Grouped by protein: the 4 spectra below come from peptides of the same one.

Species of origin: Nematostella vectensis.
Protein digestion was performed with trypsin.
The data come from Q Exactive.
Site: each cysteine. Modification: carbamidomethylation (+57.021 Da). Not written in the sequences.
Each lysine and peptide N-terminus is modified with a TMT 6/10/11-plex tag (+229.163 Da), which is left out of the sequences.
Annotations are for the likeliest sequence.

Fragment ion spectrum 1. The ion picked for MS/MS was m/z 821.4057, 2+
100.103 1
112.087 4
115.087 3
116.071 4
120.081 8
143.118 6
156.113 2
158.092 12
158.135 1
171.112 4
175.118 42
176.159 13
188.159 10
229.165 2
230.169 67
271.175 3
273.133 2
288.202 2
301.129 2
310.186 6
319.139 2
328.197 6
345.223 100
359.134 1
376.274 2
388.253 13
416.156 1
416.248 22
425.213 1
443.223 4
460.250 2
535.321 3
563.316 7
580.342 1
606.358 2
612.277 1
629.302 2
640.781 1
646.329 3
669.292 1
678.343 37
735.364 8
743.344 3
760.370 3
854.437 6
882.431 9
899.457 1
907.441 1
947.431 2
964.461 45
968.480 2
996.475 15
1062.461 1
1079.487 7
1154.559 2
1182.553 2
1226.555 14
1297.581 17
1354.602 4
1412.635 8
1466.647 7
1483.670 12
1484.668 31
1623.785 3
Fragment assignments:
175.118 y1
288.202 y2
345.223 y3
460.250 y4
646.329 y5
760.370 y6
907.441 y7
964.461 y8
1079.487 y9
1226.555 y10
416.248 b1
563.316 b2
678.343 b3
735.364 b4
882.431 b5
996.475 b6
1182.553 b7
1297.581 b8
1354.602 b9
158.092 y1-NH3
271.175 y2-NH3
328.197 y3-NH3
443.223 y4-NH3
629.302 y5-NH3
743.344 y6-NH3
947.431 y8-NH3
1062.461 y9-NH3
388.253 a1
535.321 a2
854.437 a5
968.480 a6
1154.559 a7
143.118 int. GL-CO
171.112 int. GL
273.133 int. NW-CO
301.129 int. NW
319.139 int. GFN
359.134 int. WDG
416.156 int. NWD
112.087 Imm-R-NH3
120.081 Imm-F
230.169 tag ion
Assignment: WFDGFNWDGLR 99%

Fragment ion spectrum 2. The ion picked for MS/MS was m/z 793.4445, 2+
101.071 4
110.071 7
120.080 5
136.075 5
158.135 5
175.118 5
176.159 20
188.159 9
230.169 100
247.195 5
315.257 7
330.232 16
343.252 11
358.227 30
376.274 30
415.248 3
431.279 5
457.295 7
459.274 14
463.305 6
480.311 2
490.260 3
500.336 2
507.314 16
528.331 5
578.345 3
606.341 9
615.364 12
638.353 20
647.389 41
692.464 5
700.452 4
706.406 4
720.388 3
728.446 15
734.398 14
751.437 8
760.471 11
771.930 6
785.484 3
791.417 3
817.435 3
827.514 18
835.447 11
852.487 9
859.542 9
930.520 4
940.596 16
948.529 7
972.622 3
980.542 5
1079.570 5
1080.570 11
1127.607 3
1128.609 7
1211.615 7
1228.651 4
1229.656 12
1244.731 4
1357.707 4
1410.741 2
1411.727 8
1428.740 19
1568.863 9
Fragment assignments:
376.274 y1
507.314 y2
638.353 y3
751.437 y4
852.487 y5
980.542 y6
1127.607 y7
1228.651 y8
358.227 b1
459.274 b2
606.341 b3
734.398 b4
835.447 b5
948.529 b6
1079.570 b7
817.435 b5-H2O
930.520 b6-H2O
330.232 a1
431.279 a2
578.345 a3
706.406 a4
490.260 int. FQTI
101.071 Imm-Q
120.080 Imm-F
230.169 tag ion
Assignment: QTFQTIMMK 99%

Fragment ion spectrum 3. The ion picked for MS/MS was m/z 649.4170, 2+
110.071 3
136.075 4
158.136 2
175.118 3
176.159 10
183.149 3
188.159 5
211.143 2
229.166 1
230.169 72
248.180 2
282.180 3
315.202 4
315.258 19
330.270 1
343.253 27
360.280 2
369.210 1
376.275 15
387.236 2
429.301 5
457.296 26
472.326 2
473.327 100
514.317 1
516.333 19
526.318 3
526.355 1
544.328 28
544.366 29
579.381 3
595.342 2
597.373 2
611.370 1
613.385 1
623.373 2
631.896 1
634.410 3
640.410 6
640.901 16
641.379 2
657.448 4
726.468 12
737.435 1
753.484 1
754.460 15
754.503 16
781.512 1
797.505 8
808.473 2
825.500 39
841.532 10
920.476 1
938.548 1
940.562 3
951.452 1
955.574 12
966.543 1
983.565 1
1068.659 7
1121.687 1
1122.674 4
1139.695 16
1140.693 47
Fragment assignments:
376.275 y1
473.327 y2
544.366 y3
657.448 y4
754.503 y5
841.532 y6
955.574 y7
343.253 b1
457.296 b2
544.328 b3
641.379 b4
754.460 b5
825.500 b6
526.355 y3-H2O
938.548 y7-NH3
526.318 b3-H2O
623.373 b4-H2O
737.435 b5-NH3
808.473 b6-NH3
315.258 a1
429.301 a2
516.333 a3
613.385 a4
726.468 a5
797.505 a6
640.410 precursor-H2O^2+
640.901 precursor-NH3^2+
183.149 int. PI-CO
211.143 int. PI
282.180 int. PIA
369.210 int. SPIA
230.169 tag ion
Assignment: LNSPIAPK 99%

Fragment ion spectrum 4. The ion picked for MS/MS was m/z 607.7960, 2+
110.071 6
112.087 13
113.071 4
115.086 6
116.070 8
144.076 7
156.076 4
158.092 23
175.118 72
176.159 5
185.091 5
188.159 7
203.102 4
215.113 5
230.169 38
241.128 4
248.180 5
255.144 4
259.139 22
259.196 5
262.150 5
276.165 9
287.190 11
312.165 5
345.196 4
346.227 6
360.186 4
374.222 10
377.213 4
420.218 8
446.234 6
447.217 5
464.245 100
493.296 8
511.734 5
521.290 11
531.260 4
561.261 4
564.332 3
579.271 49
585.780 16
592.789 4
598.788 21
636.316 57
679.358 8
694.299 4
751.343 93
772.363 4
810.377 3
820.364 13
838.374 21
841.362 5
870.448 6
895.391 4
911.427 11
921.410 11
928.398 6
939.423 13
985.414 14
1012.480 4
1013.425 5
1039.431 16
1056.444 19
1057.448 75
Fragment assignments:
175.118 y1
276.165 y2
377.213 y3
464.245 y4
579.271 y5
694.299 y6
841.362 y7
928.398 y8
287.190 b1
374.222 b2
521.290 b3
636.316 b4
751.343 b5
838.374 b6
939.423 b7
158.092 y1-NH3
259.139 y2-NH3
360.186 y3-NH3
446.234 y4-H2O
447.217 y4-NH3
561.261 y5-H2O
820.364 b6-H2O
921.410 b7-H2O
259.196 a1
346.227 a2
493.296 a3
810.377 a6
911.427 a7
598.788 precursor-H2O^2+
185.091 int. TT-H2O
203.102 int. TT
112.087 Imm-R-NH3
230.169 tag ion
Assignment: GSFDDSTTR 99%

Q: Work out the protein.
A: cGMP-dependent protein kinase (NEMVEDRAFT_v1g244400, A7SCZ7).

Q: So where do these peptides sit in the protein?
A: QTFQTIMMK (180-188), GSFDDSTTR (445-453), WFDGFNWDGLR (609-619), LNSPIAPK (623-630).

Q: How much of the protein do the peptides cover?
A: They cover 37 of 661 residues (6%).